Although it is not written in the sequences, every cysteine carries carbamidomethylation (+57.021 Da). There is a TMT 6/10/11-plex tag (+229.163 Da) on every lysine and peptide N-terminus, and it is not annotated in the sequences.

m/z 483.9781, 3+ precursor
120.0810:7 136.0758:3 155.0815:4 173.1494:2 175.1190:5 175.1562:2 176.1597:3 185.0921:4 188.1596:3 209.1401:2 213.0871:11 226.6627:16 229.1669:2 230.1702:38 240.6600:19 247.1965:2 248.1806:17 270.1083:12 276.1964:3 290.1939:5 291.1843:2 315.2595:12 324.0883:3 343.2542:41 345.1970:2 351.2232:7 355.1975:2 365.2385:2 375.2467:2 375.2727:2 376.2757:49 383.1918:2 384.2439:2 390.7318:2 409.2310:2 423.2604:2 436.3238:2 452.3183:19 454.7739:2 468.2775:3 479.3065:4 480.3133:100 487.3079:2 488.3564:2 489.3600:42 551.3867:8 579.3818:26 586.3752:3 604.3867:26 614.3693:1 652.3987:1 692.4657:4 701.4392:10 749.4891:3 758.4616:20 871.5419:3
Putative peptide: LHVLGPDLK (0.99)
PTMs: only the fixed ones; Monoisotopic mass: 1448.9121 Da; Precursor error: +0.3 ppm; Intensity explained: 82%; Source protein: Macrophage-stimulating protein receptor (MST1R, Q04912); Position in protein: 78-86; Protein's organism: Homo sapiens; Residues whose order the peaks leave open: none
Interpreted peaks: b2 = 480.3133; y1 = 376.2757; y2 = 489.3600; b1 = 343.2542; intact tag = 230.1702; b3 = 579.3818; y3 = 604.3867; y5 = 758.4616; a2 = 452.3183; b2++ = 240.6600; a1 = 315.2595; GPD internal = 270.1083; PD internal = 213.0871; y4 = 701.4392; a3 = 551.3867; y4++ = 351.2232; b3++ = 290.1939; b4 = 692.4657; PD-CO internal = 185.0921; GP internal = 155.0815; y6 = 871.5419; b5 = 749.4891; y3-H2O = 586.3752; b5++ = 375.2467; y6+++ = 291.1843; LGPD internal = 383.1918

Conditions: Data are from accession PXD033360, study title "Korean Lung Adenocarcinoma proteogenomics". The origin of the sample is Homo sapiens. Protein cleavage by trypsin. The fragmentation method was HCD, and the measurements were made on Q Exactive.